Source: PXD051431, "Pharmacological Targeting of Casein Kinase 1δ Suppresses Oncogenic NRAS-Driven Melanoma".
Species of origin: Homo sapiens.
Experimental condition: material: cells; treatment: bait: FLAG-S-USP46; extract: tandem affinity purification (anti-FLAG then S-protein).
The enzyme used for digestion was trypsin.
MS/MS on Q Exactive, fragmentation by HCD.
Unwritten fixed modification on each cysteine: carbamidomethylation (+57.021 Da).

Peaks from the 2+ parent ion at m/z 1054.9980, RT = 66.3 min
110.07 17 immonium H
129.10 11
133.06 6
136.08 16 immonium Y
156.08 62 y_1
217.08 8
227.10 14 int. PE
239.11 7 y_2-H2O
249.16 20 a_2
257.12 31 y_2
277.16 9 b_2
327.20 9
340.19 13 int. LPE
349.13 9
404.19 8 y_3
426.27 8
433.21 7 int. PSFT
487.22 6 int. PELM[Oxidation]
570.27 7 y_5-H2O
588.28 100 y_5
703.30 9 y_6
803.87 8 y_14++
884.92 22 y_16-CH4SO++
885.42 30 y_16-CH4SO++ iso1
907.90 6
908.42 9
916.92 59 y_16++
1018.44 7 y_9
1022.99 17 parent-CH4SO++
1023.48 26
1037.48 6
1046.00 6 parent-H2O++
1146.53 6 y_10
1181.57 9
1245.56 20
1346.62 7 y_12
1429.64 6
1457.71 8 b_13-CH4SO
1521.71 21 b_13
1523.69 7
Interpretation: YLPELM[Oxidation]AEKDSLDPSFTH, probability 0.99
Modified residues: oxidation on M6
Error: +2.0 ppm
Matched intensity: 78%
Bonds covered: 10 of 17
Precursor neutral mass: 2107.981 Da
Residues the ladder does not order: Y1-L2, P3-E4, L5-M6, A7-E8, D10-L12, P14-S15